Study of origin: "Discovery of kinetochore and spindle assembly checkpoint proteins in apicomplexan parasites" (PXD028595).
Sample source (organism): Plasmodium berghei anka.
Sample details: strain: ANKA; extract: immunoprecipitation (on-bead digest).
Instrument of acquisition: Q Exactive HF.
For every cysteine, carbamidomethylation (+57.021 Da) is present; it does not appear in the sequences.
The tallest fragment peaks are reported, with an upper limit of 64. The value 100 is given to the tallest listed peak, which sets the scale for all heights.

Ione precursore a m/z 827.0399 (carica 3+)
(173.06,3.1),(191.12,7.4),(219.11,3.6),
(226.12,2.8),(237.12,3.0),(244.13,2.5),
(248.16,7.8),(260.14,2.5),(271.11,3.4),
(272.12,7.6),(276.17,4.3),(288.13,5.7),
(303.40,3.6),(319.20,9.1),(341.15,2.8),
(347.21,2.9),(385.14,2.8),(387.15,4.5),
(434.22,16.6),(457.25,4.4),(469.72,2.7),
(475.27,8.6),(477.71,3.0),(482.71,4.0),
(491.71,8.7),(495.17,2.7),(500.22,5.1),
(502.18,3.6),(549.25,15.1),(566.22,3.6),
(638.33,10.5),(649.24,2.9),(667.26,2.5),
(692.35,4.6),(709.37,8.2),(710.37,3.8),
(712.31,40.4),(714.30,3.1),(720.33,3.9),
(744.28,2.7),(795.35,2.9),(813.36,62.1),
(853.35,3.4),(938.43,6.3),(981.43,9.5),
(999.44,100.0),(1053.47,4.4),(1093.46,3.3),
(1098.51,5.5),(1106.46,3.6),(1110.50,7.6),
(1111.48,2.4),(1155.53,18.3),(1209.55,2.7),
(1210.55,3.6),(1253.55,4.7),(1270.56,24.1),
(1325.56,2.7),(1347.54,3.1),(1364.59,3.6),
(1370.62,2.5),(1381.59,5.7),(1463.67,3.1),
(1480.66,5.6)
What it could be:
* AFKQYANDN[Deamidated]GVDGVWTYDDATK, almost certain
Modifications: deamidation on N9; Precursor error: +0.1 ppm; Bond coverage: 17 of 21; Precursor neutral mass: 2478.098 Da; Residues the ladder does not order: A1-F2, N7-D8, G10-V11, T21-K22
Marked peaks:
173.06: int. N[Deamidated]G
191.12: a2
219.11: b2
248.16: y2
260.14: int. WT-CO
272.12: int. N[Deamidated]GV
276.17: int. FK
288.13: int. WT
319.20: y3
347.21: b3
387.15: int. DN[Deamidated]GV
434.22: y4
457.25: b4-H2O
469.72: b8++
475.27: b4
491.71: y8-NH3++
495.17: int. TYDD
500.22: y8++
549.25: y5
566.22: int. WTYD
638.33: b5
692.35: b6-NH3
709.37: b6
710.37: b6 isotope
712.31: y6
795.35: y7-H2O
813.36: y7
938.43: b8
981.43: y8-H2O
999.44: y8
1053.47: b9
1093.46: b10-NH3
1098.51: y9
1155.53: y10
1209.55: b11
1210.55: b11 isotope
1253.55: y11-NH3
1270.56: y11
1364.59: b13-NH3
1381.59: b13
1480.66: b14